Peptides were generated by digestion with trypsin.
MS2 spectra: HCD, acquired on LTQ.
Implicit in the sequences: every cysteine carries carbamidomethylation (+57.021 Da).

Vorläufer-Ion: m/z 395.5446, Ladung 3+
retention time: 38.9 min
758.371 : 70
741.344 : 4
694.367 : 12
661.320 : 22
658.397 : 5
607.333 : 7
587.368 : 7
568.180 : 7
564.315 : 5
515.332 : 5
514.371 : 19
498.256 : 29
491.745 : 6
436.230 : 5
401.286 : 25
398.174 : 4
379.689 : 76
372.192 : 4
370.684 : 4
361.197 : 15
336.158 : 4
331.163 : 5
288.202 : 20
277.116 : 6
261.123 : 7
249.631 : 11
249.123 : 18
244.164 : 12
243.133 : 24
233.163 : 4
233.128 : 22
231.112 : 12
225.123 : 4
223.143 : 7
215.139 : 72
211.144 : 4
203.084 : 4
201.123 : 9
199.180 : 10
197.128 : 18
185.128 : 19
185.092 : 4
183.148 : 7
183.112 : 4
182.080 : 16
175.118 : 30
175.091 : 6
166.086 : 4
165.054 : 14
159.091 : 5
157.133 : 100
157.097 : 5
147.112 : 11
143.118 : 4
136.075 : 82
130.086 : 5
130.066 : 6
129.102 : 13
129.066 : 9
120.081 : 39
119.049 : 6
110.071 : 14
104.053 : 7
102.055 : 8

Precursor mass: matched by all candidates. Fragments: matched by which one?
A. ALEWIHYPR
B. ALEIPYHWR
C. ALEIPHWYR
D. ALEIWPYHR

ALEIPYHWR (B).

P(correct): 99%
Annotation:
| m/z | ion |
|---|---|
| 175.12 | y(1) |
| 361.20 | y(2) |
| 498.26 | y(3) |
| 249.63 | y(3)^2+ |
| 661.32 | y(4) |
| 331.16 | y(4)^2+ |
| 758.37 | y(5) |
| 379.69 | y(5)^2+ |
| 436.23 | y(6)^2+ |
| 185.13 | b(2) |
| 741.34 | y(5)-NH3 |
| 491.75 | y(7)-H2O^2+ |
| 157.13 | a(2) |
| 183.15 | internal-IP-CO |
| 211.14 | internal-IP |
| 215.14 | internal-LE-CO |
| 225.12 | internal-LE-H2O |
| 233.13 | internal-PY-CO |
| 243.13 | internal-LE |
| 261.12 | internal-PY |
| 102.06 | immonium E |
| 110.07 | immonium H |
| 136.08 | immonium Y |
| 159.09 | immonium W |